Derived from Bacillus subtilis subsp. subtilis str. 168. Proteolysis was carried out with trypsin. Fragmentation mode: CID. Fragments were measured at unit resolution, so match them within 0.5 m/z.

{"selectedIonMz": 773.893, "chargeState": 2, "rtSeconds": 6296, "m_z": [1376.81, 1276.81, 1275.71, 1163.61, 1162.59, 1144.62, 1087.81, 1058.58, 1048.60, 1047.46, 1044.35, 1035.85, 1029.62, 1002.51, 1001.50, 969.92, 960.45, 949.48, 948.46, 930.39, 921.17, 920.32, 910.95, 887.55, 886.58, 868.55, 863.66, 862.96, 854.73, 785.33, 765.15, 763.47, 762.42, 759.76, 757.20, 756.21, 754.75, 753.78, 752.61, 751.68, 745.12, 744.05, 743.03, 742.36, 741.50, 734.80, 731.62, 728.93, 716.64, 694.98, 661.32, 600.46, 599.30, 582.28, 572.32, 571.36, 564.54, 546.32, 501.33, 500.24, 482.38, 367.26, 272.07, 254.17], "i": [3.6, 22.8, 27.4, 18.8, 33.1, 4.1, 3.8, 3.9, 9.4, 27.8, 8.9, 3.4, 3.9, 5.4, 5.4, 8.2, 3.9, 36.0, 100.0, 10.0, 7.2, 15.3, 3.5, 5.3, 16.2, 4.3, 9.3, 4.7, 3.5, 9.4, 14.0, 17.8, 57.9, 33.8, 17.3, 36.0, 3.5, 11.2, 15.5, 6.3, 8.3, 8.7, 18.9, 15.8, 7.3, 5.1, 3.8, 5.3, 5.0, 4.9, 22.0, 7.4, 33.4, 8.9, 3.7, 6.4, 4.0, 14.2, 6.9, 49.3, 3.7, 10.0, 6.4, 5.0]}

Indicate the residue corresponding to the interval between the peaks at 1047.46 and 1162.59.
Taking the difference yields 115.13, in agreement with aspartate (D), residue mass 115.03.

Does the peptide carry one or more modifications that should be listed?
Yes. Present: carbamidomethylation on the N-terminus.

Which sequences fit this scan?
(+57.02)-LTLDVWTDGSTGPK
Assignment confidence: 85%

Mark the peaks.
254.17 b2-H2O
272.07 b2
367.26 b3-H2O
482.38 b4-H2O
500.24 b4
501.33 b4+i
546.32 y6
571.36 a5
599.30 b5
600.46 b5+i
661.32 y7
762.42 y8
763.47 y8+i
765.15 p-H2O^2
785.33 b6
868.55 b7-H2O
886.58 b7
887.55 b7+i
930.39 y9-H2O
948.46 y9
949.48 y9+i
1001.50 b8
1029.62 y10-H2O
1047.46 y10
1048.60 y10+i
1058.58 b9
1144.62 y11-H2O
1162.59 y11
1163.61 y11+i
1275.71 y12
1276.81 y12+i
1376.81 y13

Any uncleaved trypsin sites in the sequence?
Zero missed sites.

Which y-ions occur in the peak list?
y6, y7, y8, y9, y10, y11, y12 and y13.

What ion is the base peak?
Peak at m/z 948.46, assigned y9: the last 9 residues (WTDGSTGPK), charge 1+.

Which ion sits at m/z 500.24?
The ion at m/z 500.24 is b4, corresponding to the first 4 residues (LTLD), charge 1+.